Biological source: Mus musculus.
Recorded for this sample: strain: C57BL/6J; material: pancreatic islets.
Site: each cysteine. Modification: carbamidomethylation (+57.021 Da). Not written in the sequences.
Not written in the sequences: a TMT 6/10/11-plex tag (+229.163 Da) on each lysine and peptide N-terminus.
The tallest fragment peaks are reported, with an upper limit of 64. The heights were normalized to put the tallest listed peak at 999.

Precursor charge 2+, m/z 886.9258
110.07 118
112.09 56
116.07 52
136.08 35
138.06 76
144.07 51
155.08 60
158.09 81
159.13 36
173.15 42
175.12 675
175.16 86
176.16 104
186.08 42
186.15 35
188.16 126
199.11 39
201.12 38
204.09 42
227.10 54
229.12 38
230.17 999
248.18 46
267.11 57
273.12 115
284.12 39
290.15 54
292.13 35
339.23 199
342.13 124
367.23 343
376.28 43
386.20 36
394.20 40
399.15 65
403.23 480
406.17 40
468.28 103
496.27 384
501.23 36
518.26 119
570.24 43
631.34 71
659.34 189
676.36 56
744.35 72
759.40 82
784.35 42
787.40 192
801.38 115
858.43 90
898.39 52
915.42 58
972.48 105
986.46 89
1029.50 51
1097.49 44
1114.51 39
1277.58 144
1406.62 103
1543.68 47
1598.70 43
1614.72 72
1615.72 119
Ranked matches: {"HEYQANGPEDLN[+0.9840]R": "secure, 99%"}
Modified residues: deamidation on N12
Formula: C72[13C]4H114N21[15N]O27
Calculated monoisotopic mass: 1771.8328 Da
Explained intensity: 82%
From protein: Destrin (Dstn, Q9R0P5)
Location: 133-145
Protein's organism: Mus musculus
Neutral mass: 1771.837 Da
Order not fixed by the main ion series: P8-E9
Peaks accounted for:
110.07 118 imm H
112.09 56 imm R-NH3
116.07 52 none
136.08 35 imm Y
138.06 76 none
144.07 51 none
155.08 60 internal GP
158.09 81 y1-NH3
159.13 36 none
173.15 42 none
175.12 675 y1
175.16 86 none
176.16 104 none
186.08 42 none
186.15 35 none
188.16 126 none
199.11 39 internal PE-CO
201.12 38 internal DL-CO
204.09 42 none
227.10 54 internal PE
229.12 38 internal DL
230.17 999 tag ion
248.18 46 none
267.11 57 none
273.12 115 y2-NH3
284.12 39 internal GPE
290.15 54 y2
292.13 35 internal YQ
339.23 199 a1
342.13 124 internal PED
367.23 343 b1
376.28 43 none
386.20 36 y3-NH3
394.20 40 none
399.15 65 internal GPED
403.23 480 y3
406.17 40 none
468.28 103 a2
496.27 384 b2
501.23 36 y4-NH3
518.26 119 y4
570.24 43 internal PEDLN[+0.9840]
631.34 71 a3
659.34 189 b3
676.36 56 none
744.35 72 y6
759.40 82 a4
784.35 42 y7-NH3
787.40 192 b4
801.38 115 y7
858.43 90 b5
898.39 52 y8-NH3
915.42 58 y8
972.48 105 b6
986.46 89 y9
1029.50 51 b7
1097.49 44 y10-NH3
1114.51 39 y10
1277.58 144 y11
1406.62 103 y12
1543.68 47 none
1598.70 43 none
1614.72 72 none
1615.72 119 none